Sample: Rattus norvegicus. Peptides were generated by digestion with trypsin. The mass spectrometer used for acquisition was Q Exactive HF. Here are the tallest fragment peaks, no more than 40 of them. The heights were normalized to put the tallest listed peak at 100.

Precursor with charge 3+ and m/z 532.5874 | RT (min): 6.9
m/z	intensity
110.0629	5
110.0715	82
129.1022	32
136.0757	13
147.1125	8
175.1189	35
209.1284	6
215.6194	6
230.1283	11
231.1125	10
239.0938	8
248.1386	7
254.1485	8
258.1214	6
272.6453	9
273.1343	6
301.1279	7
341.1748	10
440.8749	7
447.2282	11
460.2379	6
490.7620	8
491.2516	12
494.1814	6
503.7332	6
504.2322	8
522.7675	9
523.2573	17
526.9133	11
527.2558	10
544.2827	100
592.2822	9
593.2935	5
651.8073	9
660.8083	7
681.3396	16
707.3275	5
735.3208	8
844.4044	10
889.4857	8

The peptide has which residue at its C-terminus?
R, arginine.

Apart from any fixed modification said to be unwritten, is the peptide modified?
None to report.

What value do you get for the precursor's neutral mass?
1594.740 Da = 3 × (m/z − 1.00728).

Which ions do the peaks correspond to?
175.1189: y1 +R, 447.2282: y4 +SNA, 544.2827: y5 +P, 272.6453: y5++, 681.3396: y6 +H, 341.1748: y6++, 844.4044: y7 +Y, 592.2822: y10++ +TTH, 660.8083: y11++ +H, 440.8749: y11+++, 527.2558: y5-NH3, 651.8073: y11-H2O++, 258.1214: b2-H2O, 735.3208: b6-NH3, 248.1386: a2, 526.9133: precursor-NH3+++, 273.1343: int. HY-CO, 301.1279: int. HY, 110.0715: imm(H), 136.0757: imm(Y)

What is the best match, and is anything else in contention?
QFHTTHYHPSNAR (prob. 99%)